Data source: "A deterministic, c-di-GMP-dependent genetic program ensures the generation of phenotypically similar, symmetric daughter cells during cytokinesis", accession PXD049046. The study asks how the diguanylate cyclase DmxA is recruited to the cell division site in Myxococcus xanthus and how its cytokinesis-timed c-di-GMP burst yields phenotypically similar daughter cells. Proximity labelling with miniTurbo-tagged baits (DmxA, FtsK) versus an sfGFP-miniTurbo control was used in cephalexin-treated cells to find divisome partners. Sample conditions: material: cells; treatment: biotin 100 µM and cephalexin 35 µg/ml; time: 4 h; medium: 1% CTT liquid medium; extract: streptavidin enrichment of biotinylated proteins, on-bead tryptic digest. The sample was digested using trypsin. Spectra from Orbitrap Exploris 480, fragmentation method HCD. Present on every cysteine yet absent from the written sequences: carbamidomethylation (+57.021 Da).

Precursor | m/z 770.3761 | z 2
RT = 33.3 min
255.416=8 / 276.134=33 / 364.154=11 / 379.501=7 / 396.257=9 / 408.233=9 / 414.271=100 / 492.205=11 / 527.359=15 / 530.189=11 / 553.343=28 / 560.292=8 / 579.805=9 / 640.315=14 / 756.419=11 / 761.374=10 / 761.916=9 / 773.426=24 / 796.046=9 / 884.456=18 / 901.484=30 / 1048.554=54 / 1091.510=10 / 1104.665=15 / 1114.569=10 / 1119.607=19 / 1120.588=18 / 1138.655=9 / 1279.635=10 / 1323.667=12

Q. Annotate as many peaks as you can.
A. 276.134 FQ internal; 364.154 b3; 414.271 y4; 492.205 b4; 527.359 y5; 579.805 y10-H2O^2; 761.374 precursor-H2O^2; 773.426 y7; 884.456 y8-NH3; 901.484 y8; 1048.554 y9; 1323.667 y11

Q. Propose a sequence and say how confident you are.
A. TDFQFQDMLPLGK
Confidence in the match: 0.99

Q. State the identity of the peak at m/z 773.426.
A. Ion y7 is the peak at m/z 773.426: the last 7 residues (DMLPLGK), charge 1+.